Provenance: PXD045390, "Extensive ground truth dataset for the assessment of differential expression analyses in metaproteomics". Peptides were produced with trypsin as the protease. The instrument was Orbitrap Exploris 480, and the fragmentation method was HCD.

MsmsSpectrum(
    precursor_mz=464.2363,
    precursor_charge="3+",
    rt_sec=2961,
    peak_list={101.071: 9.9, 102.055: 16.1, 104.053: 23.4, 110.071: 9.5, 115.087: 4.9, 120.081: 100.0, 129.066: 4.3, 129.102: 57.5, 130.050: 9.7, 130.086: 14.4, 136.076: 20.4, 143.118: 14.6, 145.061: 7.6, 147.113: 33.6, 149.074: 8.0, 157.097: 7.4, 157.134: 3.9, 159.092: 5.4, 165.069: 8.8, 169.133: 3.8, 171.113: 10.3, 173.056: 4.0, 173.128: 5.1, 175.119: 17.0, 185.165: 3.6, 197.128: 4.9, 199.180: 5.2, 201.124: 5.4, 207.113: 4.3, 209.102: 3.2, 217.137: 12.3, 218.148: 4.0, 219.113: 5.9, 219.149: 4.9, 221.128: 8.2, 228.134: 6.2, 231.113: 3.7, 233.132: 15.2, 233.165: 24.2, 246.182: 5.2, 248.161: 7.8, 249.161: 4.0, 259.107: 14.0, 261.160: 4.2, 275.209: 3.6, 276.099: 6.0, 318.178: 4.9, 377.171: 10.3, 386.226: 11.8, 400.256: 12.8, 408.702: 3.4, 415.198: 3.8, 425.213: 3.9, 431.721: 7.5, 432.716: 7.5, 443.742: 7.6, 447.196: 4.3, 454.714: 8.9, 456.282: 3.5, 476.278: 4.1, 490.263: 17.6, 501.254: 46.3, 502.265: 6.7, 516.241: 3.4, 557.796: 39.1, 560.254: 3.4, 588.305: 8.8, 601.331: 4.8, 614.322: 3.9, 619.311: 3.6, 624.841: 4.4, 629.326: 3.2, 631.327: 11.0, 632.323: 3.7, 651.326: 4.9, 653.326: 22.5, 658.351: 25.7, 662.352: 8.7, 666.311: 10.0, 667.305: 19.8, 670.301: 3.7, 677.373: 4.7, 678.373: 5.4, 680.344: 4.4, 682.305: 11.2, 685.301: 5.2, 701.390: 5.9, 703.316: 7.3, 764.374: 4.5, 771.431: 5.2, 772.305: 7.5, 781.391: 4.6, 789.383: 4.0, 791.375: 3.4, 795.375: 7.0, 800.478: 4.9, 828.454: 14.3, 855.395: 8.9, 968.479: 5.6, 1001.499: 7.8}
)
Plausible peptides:
1. [+42.0106]-SFIDDDRPQKK (99%)
Mods: acetylation on the N-terminus; Error: -1.3 ppm; Explained intensity: 37%; Bonds covered: 7 of 10; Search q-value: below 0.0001; Observed mass: 1389.687 Da; Residues the ladder does not order: D6-Q9
Peak assignments:
imm(Q) 101.07
a1 102.06
imm(F) 120.08
y1-H2O 129.10
b1 130.05
y1-NH3 130.09
y1 147.11
b2-H2O 259.11
y2 275.21
y6²⁺ 386.23
y7²⁺ 443.74
y8²⁺ 501.25
y9²⁺ 557.80
y10²⁺ 631.33
y8 1001.50
Apparently also in the isolation window: VGIGGPVGSGK (2+, m/z 464.27): b2 157.10, y7 601.33, y8 658.35, y9 771.43, y10 828.45